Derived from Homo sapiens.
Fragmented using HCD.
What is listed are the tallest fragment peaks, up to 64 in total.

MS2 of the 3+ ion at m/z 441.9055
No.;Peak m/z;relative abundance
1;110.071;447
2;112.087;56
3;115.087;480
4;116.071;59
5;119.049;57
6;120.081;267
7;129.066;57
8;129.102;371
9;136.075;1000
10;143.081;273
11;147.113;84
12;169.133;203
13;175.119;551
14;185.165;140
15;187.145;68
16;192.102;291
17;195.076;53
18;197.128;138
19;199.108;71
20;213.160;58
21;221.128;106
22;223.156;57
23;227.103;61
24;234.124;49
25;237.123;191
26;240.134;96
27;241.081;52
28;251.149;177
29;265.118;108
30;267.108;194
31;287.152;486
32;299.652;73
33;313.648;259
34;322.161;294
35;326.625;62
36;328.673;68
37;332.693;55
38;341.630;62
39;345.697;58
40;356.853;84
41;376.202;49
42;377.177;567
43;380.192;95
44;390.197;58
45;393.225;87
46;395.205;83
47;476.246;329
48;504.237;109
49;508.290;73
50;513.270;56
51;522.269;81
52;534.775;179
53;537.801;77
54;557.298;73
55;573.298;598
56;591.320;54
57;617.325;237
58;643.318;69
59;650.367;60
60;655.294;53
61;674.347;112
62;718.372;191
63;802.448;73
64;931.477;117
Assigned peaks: 175.119 -> y1, 377.177 -> y3, 476.246 -> y4, 573.298 -> y5, 287.152 -> y5 2+, 674.347 -> y6, 802.448 -> y7, 931.477 -> y8, 534.775 -> y9 2+, 356.853 -> y9 3+, 591.320 -> y10 2+, 143.081 -> b1, 393.225 -> b3, 522.269 -> b4, 650.367 -> b5, 328.673 -> y6-H2O 2+, 115.087 -> a1, 169.133 -> internal PV-CO, 197.128 -> internal PV, 199.108 -> internal TP, 223.156 -> internal LH-CO, 251.149 -> internal LH, 267.108 -> internal HE, 380.192 -> internal LHE, 395.205 -> internal HEK, 508.290 -> internal LHEK, 110.071 -> Imm-H, 112.087 -> Imm-R-NH3
Top candidate: [+43.0058]-VLHEKTPVSDR - 99%
Modified residues: carbamylation on the N-terminus; Chemical formula: C56H94N18O19; Intensity explained: 54%; Protein's organism: Homo sapiens; Residues whose order the peaks leave open: S9-D10